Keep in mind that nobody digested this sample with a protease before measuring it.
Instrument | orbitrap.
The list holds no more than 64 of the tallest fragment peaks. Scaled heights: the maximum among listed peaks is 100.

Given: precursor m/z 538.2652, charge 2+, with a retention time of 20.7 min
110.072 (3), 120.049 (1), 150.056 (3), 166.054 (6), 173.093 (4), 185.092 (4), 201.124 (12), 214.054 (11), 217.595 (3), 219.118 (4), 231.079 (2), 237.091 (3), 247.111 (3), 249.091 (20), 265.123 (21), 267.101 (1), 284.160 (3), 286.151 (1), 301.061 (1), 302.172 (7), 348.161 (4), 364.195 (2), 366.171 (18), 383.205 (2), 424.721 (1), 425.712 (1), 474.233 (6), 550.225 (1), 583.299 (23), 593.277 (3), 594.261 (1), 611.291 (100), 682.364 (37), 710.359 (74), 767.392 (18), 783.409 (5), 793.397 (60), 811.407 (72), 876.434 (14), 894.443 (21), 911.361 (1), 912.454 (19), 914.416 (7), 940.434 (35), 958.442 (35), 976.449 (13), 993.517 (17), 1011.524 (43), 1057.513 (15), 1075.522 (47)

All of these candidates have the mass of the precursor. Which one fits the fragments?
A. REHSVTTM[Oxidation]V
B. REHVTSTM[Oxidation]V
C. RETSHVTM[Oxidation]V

Candidate C: RETSHVTM[Oxidation]V. The b and y ion matches total 6 for A, 6 for B and 8 for C.

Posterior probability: 99%
Peak labels:
imm(H)	110.07
y2-CH4SO	201.12
int. TM[Oxidation]-H2O	231.08
y2-H2O	247.11
int. TM[Oxidation]	249.09
y2	265.12
b2	286.15
y3-CH4SO	302.17
y3-H2O	348.16
y3	366.17
b4	474.23
a5	583.30
b5-H2O	593.28
b5-NH3	594.26
b5	611.29
a6	682.36
b6	710.36
a7	783.41
b7-H2O	793.40
b7	811.41
b8-CH4SO	894.44
b8-H2O	940.43
b8	958.44
precursor	1075.52